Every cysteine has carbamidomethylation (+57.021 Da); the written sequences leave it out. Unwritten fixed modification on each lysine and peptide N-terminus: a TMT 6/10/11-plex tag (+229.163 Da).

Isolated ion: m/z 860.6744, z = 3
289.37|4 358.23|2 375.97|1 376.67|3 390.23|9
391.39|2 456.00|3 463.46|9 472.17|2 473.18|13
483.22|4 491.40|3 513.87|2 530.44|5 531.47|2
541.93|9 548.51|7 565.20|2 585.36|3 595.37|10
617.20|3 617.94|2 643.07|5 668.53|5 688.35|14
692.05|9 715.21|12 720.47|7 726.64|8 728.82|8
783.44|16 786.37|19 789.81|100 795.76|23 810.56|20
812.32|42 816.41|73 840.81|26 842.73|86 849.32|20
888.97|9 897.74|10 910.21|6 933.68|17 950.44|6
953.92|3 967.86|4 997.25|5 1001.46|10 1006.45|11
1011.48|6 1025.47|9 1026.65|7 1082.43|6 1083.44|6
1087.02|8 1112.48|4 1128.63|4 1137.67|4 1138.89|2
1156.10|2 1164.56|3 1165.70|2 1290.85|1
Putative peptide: HLDGEEDGSS[Phospho]DQSQAS[Phospho]GTTGGR 0.65; or HLDGEEDGS[Phospho]SDQSQAS[Phospho]GTTGGR 0.20; or HLDGEEDGSS[Phospho]DQSQASGT[Phospho]TGGR 0.05
Protein match: Melanoma-associated antigen D2 (MAGED2, Q9UNF1); Protein positions: 182-203; Measured neutral mass: 2579.001 Da
Fragment assignments (best match): y4 = 390.23, y5 = 491.40, y7 = 715.21, y8 = 786.37, y10 = 1001.46, y11++ = 565.20, b3 = 595.37, b7 = 1025.47, b8 = 1082.43, b8++ = 541.93, b9++ = 585.36, b11++ = 726.64, b14++ = 897.74, b15++ = 933.68, y5-H2O = 473.18, y7-H3PO4 = 617.20, y8-H3PO4 = 688.35, y9-H3PO4 = 816.41, y11-NH3 = 1112.48, b14-H3PO4++ = 849.32, b14-H2O++ = 888.97, b16-H3PO4++ = 967.86, b18-H2O++ = 1087.02, b7 isotope = 1026.65

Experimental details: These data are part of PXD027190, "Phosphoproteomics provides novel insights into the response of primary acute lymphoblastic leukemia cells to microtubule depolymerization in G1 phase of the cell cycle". Species of origin: Homo sapiens. Sample details: strain: ALL-5 primary acute lymphoblastic leukemia cells; material: cells (G1 phase, elutriated); health: acute lymphoblastic leukemia; medium: Iscove's Modified Dulbecco's Medium with supplements; extract: phosphopeptide enriched (TiO2 and Fe-NTA). Enzyme: trypsin. Instrument | Orbitrap Fusion Lumos. Expect fragment mass errors of up to 0.5 m/z.